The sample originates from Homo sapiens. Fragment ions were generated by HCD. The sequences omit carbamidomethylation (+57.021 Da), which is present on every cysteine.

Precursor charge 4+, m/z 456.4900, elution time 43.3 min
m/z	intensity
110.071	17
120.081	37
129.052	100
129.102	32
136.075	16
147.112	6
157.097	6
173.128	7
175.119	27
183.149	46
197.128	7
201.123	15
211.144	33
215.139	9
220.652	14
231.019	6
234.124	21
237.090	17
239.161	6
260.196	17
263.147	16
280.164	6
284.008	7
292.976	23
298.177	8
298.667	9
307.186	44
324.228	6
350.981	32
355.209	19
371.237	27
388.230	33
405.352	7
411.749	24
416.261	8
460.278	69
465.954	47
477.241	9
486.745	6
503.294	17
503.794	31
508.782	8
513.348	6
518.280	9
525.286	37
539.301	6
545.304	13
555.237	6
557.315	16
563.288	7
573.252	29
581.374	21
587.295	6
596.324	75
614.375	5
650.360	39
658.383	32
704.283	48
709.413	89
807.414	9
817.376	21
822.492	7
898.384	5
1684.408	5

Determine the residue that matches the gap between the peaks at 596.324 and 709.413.
A residue mass of 113.084, that of leucine or isoleucine (L/I), matches the observed gap of 113.089.

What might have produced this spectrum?
KEEEGMLSPILAHGGVR
Confidence: confident

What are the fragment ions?
* 110.071 = Imm-H
* 129.102 = int GV-CO
* 157.097 = int GV
* 173.128 = int LS-CO
* 175.119 = y1+
* 183.149 = int PI-CO
* 201.123 = int LS
* 211.144 = int PI
* 263.147 = y5++
* 280.164 = int LSP-H2O
* 298.177 = int LSP
* 298.667 = y6++
* 307.186 = y9+++
* 324.228 = int PIL
* 355.209 = y7++
* 388.230 = y4+
* 411.749 = y8++
* 460.278 = y9++
* 503.794 = y10++
* 525.286 = y5+
* 555.237 = b5-H2O+
* 573.252 = b5+
* 596.324 = y6+
* 704.283 = b6+
* 709.413 = y7+
* 817.376 = b7+
* 822.492 = y8+

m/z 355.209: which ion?
Assignment for m/z 355.209: y7++, i.e. the last 7 residues (LAHGGVR), charge 2+.

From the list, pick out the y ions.
y1, y4, y5, y6, y7, y8, y9 and y10.

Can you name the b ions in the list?
b5, b6 and b7.

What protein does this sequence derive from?
AP-1 complex subunit mu-1 (AP1M1, Q9BXS5), residues 40 to 56.